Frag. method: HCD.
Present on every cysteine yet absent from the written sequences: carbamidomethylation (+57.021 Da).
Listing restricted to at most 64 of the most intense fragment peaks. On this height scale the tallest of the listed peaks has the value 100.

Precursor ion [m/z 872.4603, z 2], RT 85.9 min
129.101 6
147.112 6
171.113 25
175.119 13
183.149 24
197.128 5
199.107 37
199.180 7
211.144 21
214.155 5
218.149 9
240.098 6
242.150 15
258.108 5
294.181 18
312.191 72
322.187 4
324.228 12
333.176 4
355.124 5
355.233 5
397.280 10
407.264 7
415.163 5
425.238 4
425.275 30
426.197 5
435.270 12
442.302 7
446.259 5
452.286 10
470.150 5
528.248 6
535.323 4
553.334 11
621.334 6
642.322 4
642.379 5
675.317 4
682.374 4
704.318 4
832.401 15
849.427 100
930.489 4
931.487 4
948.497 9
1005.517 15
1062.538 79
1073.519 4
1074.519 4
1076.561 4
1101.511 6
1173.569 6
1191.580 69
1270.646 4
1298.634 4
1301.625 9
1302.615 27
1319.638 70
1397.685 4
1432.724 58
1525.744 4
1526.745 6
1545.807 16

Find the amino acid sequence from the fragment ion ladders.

Precursor at m/z 872.4603 and 2+, hence neutral mass 1742.906 Da.

y fragments, read from the C-terminus, starting with one water and one proton (19.018):
y1 175.119: +156.101 = R
y2 322.187: +147.068 = F
y3 435.270: +113.083 = L/I
y 621.334: +186.064 = possibly W, or A + D, or E + G (order not shown)
y 849.427: +228.093 = possibly D + L/I, or E + V, or M + P, or N + N (order not shown)
y 948.497: +99.070 = V
y 1005.517: +57.020 = G
y 1062.538: +57.021 = G
y 1191.580: +129.042 = E
y 1319.638: +128.058 = Q
y 1432.724: +113.086 = L/I
y 1545.807: +113.083 = L/I
Remaining mass between the last y ion and MH+: 198.11 = possibly P + T (order not shown)

b ladder (N-terminus first), start = proton (1.007):
b2 199.107: +198.100 = possibly P + T (order not shown)
b3 312.191: +113.084 = L/I
b4 425.275: +113.084 = L/I
b5 553.334: +128.059 = Q
b6 682.374: +129.040 = E

The steps fix (198.100 Da)LLQEGGV(228.093 Da)(186.064 Da)LFR, where a mass stands for residues that they leave open. Leu and Ile weigh the same, so both are written L.

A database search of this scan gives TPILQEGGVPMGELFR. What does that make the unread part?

198.100 = TP (calculated 198.100)
228.093 = PM (calculated 228.093)
186.064 = GE (calculated 186.064)
Peptide mass: 1742.903 Da (calculated).

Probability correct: 0.99
Fragment ions:
| m/z | ion |
|---|---|
| 175.119 | y1 +R |
| 322.187 | y2 +F |
| 435.270 | y3 +L |
| 621.334 | y5 +GE |
| 849.427 | y7 +PM |
| 948.497 | y8 +V |
| 1005.517 | y9 +G |
| 1062.538 | y10 +G |
| 1191.580 | y11 +E |
| 1319.638 | y12 +Q |
| 1432.724 | y13 +L |
| 1545.807 | y14 +I |
| 199.107 | b2 +TP |
| 312.191 | b3 +I |
| 425.275 | b4 +L |
| 553.334 | b5 +Q |
| 682.374 | b6 +E |
| 832.401 | y7-NH3 |
| 930.489 | y8-H2O |
| 1173.569 | y11-H2O |
| 1301.625 | y12-H2O |
| 1302.615 | y12-NH3 |
| 294.181 | b3-H2O |
| 407.264 | b4-H2O |
| 535.323 | b5-H2O |
| 171.113 | a2 |
| 397.280 | a4 |
| 183.149 | internal PI-CO |
| 197.128 | internal VP |
| 211.144 | internal PI |
| 214.155 | internal LQ-CO |
| 240.098 | internal QE-H2O |
| 242.150 | internal LQ |
| 258.108 | internal QE |
| 324.228 | internal PIL |
| 355.233 | internal ILQ |
| 415.163 | internal PMGE |
| 452.286 | internal PILQ |
| 528.248 | internal PMGEL |
| 675.317 | internal PMGELF |
| 931.487 | y8-H2O M+1 |